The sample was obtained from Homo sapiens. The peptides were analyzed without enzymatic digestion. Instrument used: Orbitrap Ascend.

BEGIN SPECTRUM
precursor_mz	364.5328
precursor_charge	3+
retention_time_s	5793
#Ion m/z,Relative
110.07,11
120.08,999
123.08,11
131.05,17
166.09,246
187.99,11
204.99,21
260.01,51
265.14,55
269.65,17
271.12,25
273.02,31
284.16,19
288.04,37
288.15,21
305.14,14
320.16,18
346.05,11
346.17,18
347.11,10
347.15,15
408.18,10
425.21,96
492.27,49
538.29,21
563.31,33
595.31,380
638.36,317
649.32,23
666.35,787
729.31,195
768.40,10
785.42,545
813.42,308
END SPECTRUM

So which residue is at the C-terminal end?
Residue: phenylalanine (F).

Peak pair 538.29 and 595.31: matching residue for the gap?
Spacing 57.02 -> glycine (G), residue mass 57.02.

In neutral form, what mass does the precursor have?
The m/z less the proton mass (1.00728), all multiplied by 3, is 1090.577 Da.

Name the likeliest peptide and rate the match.
MRHLGAFLF - 0.99

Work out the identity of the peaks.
{"166.09": "y1", "288.15": "b2", "425.21": "b3", "538.29": "b4", "269.65": "b4(2+)", "595.31": "b5", "666.35": "b6", "813.42": "b7", "271.12": "b2-NH3", "408.18": "b3-NH3", "649.32": "b6-NH3", "638.36": "a6", "785.42": "a7", "110.07": "immonium H", "120.08": "immonium F"}

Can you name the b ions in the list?
b2, b3, b4, b5, b6 and b7.

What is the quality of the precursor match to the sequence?
The theoretical m/z is 364.5321, which gives an error of +1.8 ppm.

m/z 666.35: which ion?
The peak at m/z 666.35 belongs to b6, i.e. the first 6 residues (MRHLGA), charge 1+.

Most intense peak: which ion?
At m/z 120.08: immonium F, corresponding to the immonium ion of phenylalanine.